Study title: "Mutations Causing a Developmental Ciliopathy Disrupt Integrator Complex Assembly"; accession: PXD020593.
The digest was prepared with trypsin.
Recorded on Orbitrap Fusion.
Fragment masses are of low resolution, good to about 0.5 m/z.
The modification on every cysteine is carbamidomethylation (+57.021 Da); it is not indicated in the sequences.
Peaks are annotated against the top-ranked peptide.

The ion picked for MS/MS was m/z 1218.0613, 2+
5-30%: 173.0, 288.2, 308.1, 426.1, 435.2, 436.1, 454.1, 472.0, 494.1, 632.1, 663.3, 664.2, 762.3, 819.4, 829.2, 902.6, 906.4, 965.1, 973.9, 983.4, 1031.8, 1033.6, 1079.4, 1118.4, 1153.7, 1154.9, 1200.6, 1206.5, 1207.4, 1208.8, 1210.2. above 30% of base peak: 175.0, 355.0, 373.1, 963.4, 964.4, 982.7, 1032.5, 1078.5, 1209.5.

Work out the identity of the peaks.
* 175.0 = y1+ +R
* 288.2 = y2+ +L
* 435.2 = y3+ +F
* 663.3 = y5+ +VE
* 762.3 = y6+ +V
* 819.4 = y7+ +G
* 906.4 = y8+ +S
* 963.4 = y9+ +G
* 1078.5 = y10+ +D
* 1206.5 = y11+ +K
* 902.6 = y16++
* 982.7 = y17++ +C
* 1032.5 = y18++ +V
* 1118.4 = y20++ +GD
* 1153.7 = y21++ +A
* 373.1 = b4+
* 472.0 = b5+ +V
* 632.1 = b6+ +C
* 355.0 = b4-H2O+
* 454.1 = b5-H2O+
* 173.0 = a2+
* 1208.8 = p-H2O++
* 436.1 = y3+ isotope
* 964.4 = y9+ isotope
* 1079.4 = y10+ isotope
* 1207.4 = y11+ isotope

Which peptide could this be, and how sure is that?
EAGDVCFADTYKDGSGVVEFLR - 99%

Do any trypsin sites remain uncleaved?
Cleavage did not occur after K12; the total is 1.

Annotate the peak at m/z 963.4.
m/z 963.4 is due to y9+, that is, the last 9 residues (GSGVVEFLR), charge 1+.

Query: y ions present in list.
y1, y2, y3, y5, y6, y7, y8, y9, y10, y11, y16, y17, y18, y20 and y21.